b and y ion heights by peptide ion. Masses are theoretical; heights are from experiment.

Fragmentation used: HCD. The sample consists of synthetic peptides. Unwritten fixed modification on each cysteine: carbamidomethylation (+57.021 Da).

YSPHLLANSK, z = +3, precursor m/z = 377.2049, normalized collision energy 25
'896.462','1' = b(8)
'879.505','1' = y(8)
'782.452','7' = y(7)
'711.382','1' = b(6)
'645.393','22' = y(6)
'598.298','1' = b(5)
'532.309','21' = y(5)
'492.251','1' = b(9)++
'485.214','4' = b(4)
'483.772','27' = y(9)++
'440.256','56' = y(8)++
'419.225','15' = y(4)
'391.730','100' = y(7)++
'356.195','1' = b(6)++
'348.188','4' = y(3)
'323.200','1' = y(6)++
'299.653','1' = b(5)++
'266.658','1' = y(5)++
'251.103','9' = b(2)
'243.111','2' = b(4)++
'234.145','6' = y(2)
'210.116','1' = y(4)++
'174.598','1' = y(3)++
'147.113','4' = y(1)

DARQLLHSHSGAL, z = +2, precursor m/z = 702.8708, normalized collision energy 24
'921.490','19' = b(8)
'834.458','34' = b(7)
'821.426','8' = y(8)
'708.342','23' = y(7)
'697.399','27' = b(6)
'645.357','72' = y(12)++
'637.323','100' = b(12)++
'601.805','28' = b(11)++
'584.315','12' = b(5)
'573.294','37' = b(10)++
'571.283','38' = y(6)
'529.778','28' = b(9)++
'484.251','16' = y(5)
'461.249','5' = b(8)++
'347.193','9' = y(4)
'132.102','5' = y(1)

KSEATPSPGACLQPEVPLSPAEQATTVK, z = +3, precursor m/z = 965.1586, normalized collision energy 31
'1652.795','7' = b(16)
'1566.837','25' = y(15)
'1553.726','2' = b(15)
'1469.785','2' = y(14)
'1340.742','7' = y(13)
'1327.631','39' = b(13)
'1241.674','100' = y(12)
'1199.573','12' = b(12)
'1144.621','7' = y(11)
'1086.488','13' = b(11)
'1059.530','1' = b(21)++
'1031.537','27' = y(10)
'944.505','47' = y(9)
'926.458','14' = b(10)
'855.421','4' = b(9)
'847.452','4' = y(8)
'826.901','3' = b(16)++
'798.399','3' = b(8)
'783.922','7' = y(15)++
'777.367','5' = b(15)++
'776.415','6' = y(7)
'712.846','3' = b(14)++
'701.346','24' = b(7)
'670.875','6' = y(13)++
'664.319','9' = b(13)++
'647.372','8' = y(6)
'621.340','28' = y(12)++
'614.314','3' = b(6)
'600.290','8' = b(12)++
'543.748','7' = b(11)++
'519.314','5' = y(5)
'517.262','27' = b(5)
'516.272','12' = y(10)++
'472.756','10' = y(9)++
'463.733','4' = b(10)++
'448.277','5' = y(4)
'428.214','2' = b(9)++
'424.230','1' = y(8)++
'416.214','8' = b(4)
'347.229','3' = y(3)
'345.177','2' = b(3)
'246.181','2' = y(2)
'216.134','1' = b(2)
'173.092','1' = b(3)++
'147.113','3' = y(1)

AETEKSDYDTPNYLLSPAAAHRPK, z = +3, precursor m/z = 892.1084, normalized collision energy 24
'1514.628','5' = b(13)
'1351.565','12' = b(12)
'1237.619','6' = y(22)++
'1216.080','13' = b(22)++
'1160.690','13' = y(11)
'1140.469','34' = b(10)
'1058.526','45' = y(19)++
'1047.606','43' = y(10)
'1039.422','18' = b(9)
'1015.010','11' = y(18)++
'957.497','10' = y(17)++
'934.522','78' = y(9)
'924.395','8' = b(8)
'914.418','10' = b(16)++
'875.965','12' = y(16)++
'870.902','20' = b(15)++
'847.490','100' = y(8)
'818.452','34' = y(15)++
'814.360','41' = b(14)++
'767.928','25' = y(14)++
'761.331','12' = b(7)
'757.818','68' = b(13)++
'750.437','8' = y(7)
'679.400','9' = y(6)
'676.286','19' = b(12)++
'662.380','10' = y(12)++
'646.304','7' = b(6)
'608.363','11' = y(5)
'580.849','8' = y(11)++
'559.272','8' = b(5)
'537.326','11' = y(4)
'524.307','17' = y(10)++
'467.764','32' = y(9)++
'431.177','7' = b(4)
'424.248','35' = y(8)++
'400.267','6' = y(3)
'302.135','6' = b(3)
'244.166','16' = y(2)
'201.087','8' = b(2)

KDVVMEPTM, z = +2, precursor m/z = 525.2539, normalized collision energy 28
'900.450','35' = b(8)
'806.379','1' = y(7)
'799.402','6' = b(7)
'707.310','1' = y(6)
'702.349','78' = b(6)
'608.242','3' = y(5)
'573.307','31' = b(5)
'477.201','13' = y(4)
'450.728','10' = b(8)++
'442.266','27' = b(4)
'400.205','5' = b(7)++
'351.678','4' = b(6)++
'348.159','100' = y(3)
'343.198','19' = b(3)
'287.157','1' = b(5)++
'251.106','34' = y(2)
'244.129','11' = b(2)
'150.058','74' = y(1)